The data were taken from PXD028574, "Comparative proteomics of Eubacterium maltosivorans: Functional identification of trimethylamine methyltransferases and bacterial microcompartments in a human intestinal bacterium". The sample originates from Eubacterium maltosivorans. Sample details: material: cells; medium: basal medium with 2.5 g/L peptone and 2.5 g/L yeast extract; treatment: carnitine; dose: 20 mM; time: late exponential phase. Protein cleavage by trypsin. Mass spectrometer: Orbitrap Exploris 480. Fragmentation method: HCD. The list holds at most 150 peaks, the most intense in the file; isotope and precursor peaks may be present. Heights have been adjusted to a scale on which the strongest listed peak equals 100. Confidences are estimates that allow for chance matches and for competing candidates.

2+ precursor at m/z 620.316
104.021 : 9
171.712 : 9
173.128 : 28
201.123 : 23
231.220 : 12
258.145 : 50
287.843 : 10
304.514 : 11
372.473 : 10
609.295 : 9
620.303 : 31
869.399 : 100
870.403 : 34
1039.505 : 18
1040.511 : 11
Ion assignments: 869.399 = y7; 1039.505 = y9; 201.123 = b2; 258.145 = b3; 173.128 = a2; 870.403 = y7 M+1; 1040.511 = y9 M+1
Sequence: SLGLPYTMAMR (0.90)
Modifications: none
Calculated monoisotopic mass: 1238.6152 Da
Share of listed intensity explained: 72%
Cleavages seen: 3 of 10
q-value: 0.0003
Taxon: Eubacterium maltosivorans
Order not fixed by the main ion series: S1-L2, P5-R11